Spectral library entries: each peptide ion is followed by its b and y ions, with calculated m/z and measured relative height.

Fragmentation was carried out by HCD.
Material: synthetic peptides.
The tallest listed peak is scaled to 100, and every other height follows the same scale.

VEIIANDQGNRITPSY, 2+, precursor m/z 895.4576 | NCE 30
182.081 3 y1
229.118 95 b2
269.113 20 y2
342.202 69 b3
366.166 100 y3
455.286 9 b4
467.214 18 y4
526.324 3 b5
605.812 3 b11^2+
712.878 1 b13^2+
736.399 4 y6
755.393 2 b7
850.442 3 y7
907.463 14 y8
1035.522 15 y9
1150.549 12 y10
1210.617 7 b11
1264.592 30 y11
1323.702 7 b12
1335.629 47 y12
1424.749 34 b13
1448.713 14 y13
1561.797 4 y14

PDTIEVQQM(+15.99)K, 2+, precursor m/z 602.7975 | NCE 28
147.113 7 y1
213.087 70 b2
294.148 17 y2
314.135 75 b3
422.207 14 y3
427.219 18 b4
446.234 2 y7^2+
496.758 1 y8^2+
550.265 31 y4
556.261 32 b5
649.334 50 y5
655.330 16 b6
778.376 100 y6
783.388 11 b7
891.460 38 y7
992.508 63 y8
1058.482 2 b9
1107.535 46 y9

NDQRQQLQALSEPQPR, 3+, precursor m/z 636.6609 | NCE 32
175.119 15 y1
230.077 9 b2
249.145 10 y4^2+
272.172 15 y2
321.651 6 b5^2+
358.136 3 b3
385.681 28 b6^2+
400.230 2 y3
442.223 21 b7^2+
497.283 100 y4
506.252 24 b8^2+
514.237 6 b4
541.771 28 b9^2+
598.313 1 b10^2+
626.326 20 y5
641.829 2 b11^2+
642.295 11 b5
713.358 99 y6
770.354 32 b6
775.924 5 y13^2+
826.442 62 y7
839.953 10 y14^2+
867.432 2 b15^2+
883.438 53 b7
897.479 59 y8
1011.497 7 b8
1025.537 19 y9
1082.534 13 b9
1138.621 3 y10
1195.618 2 b10
1411.692 1 b12

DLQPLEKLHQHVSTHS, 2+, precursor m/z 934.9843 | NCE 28
229.118 12 b2
243.109 21 y2
344.156 8 y3
357.177 11 b3
431.188 26 y4
454.230 4 b4
530.257 11 y5
567.314 2 b5
651.831 2 y11^2+
667.316 13 y6
696.356 5 b6
708.373 2 y12^2+
719.894 3 b12^2+
756.900 100 y13^2+
763.410 2 b13^2+
795.374 7 y7
813.934 4 b14^2+
820.929 5 y14^2+
877.471 25 y15^2+
882.463 38 b15^2+
932.433 21 y8
937.535 11 b8
1045.517 10 y9
1074.594 6 b9
1173.612 10 y10
1202.653 6 b10
1302.655 5 y11
1339.712 4 b11
1415.739 1 y12
1438.780 7 b12
1512.792 8 y13

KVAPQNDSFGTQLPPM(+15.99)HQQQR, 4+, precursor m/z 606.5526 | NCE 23
299.208 24 b3
346.503 8 y8^3+
377.198 4 b7^2+
384.198 1 y9^3+
420.714 13 b8^2+
460.566 6 y11^3+
494.248 4 b9^2+
519.251 100 y8^2+
522.759 6 b10^2+
524.319 7 b5
528.596 4 y13^3+
573.283 8 b11^2+
575.793 41 y9^2+
637.312 10 b12^2+
638.362 3 b6
639.822 14 y10^2+
690.346 17 y11^2+
693.854 11 b13^2+
709.001 11 y18^3+
718.857 55 y12^2+
732.680 3 y19^3+
753.389 6 b7
792.391 18 y13^2+
835.907 13 y14^2+
840.421 17 b8
940.442 1 y7
987.489 11 b9
1037.495 6 y8
1044.511 6 b10

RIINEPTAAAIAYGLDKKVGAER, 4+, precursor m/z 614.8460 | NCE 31
175.119 11 y1
270.192 5 b2
313.685 5 b5^2+
339.201 3 y9^3+
362.211 3 b6^2+
375.199 2 y3
383.277 14 b3
394.243 12 y7^2+
412.735 14 b7^2+
432.220 21 y4
448.253 10 b8^2+
451.756 3 y8^2+
473.937 3 y13^3+
483.772 17 b9^2+
497.319 27 b4
508.298 4 y9^2+
519.291 7 b10^2+
531.289 21 y5
536.809 33 y10^2+
611.007 5 y18^3+
611.351 6 b12^2+
618.341 73 y11^2+
626.362 95 b5
653.859 100 y12^2+
659.383 15 y6
710.401 65 y13^2+
745.920 50 y14^2+
767.425 25 y22^3+
781.438 64 y15^2+
787.478 19 y7
816.957 28 y16^2+
824.462 19 b7
867.481 18 y17^2+
895.500 19 b8
902.505 15 y8
916.007 7 y18^2+
966.537 10 b9
1037.574 17 b10
1072.611 14 y10
1235.674 12 y11